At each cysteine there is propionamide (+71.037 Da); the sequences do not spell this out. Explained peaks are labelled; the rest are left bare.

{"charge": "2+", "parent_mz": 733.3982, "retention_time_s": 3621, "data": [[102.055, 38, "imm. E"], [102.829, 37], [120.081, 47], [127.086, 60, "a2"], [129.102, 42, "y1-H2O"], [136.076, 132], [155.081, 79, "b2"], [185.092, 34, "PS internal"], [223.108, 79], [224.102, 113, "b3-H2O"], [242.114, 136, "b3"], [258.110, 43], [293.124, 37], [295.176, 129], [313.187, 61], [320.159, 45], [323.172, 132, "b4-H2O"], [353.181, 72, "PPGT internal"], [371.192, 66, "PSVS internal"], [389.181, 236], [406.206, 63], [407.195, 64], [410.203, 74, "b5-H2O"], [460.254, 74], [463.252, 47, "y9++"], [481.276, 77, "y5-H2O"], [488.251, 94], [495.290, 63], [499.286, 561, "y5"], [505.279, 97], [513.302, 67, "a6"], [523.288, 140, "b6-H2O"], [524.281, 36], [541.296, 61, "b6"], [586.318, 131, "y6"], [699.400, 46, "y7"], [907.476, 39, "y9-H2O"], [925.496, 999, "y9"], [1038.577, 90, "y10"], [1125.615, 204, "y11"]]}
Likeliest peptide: GPSVSIPELSPPGTK (prob. 99%)
Mods: none; Chemical formula: C65H108N16O22; Precursor mass error: -0.4 ppm; Matched intensity: 71%; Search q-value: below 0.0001; Species: Bos taurus; Residues the ladder does not order: G1-P2, P7-E8, P11-K15

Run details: The sample comes from Bos taurus. Conditions of this sample: strain: German Holstein; material: kidney cortex and medulla; medium: total mixed ration, 15% crude protein. The proteins were cleaved with trypsin. The instrument in this experiment was Q Exactive HF.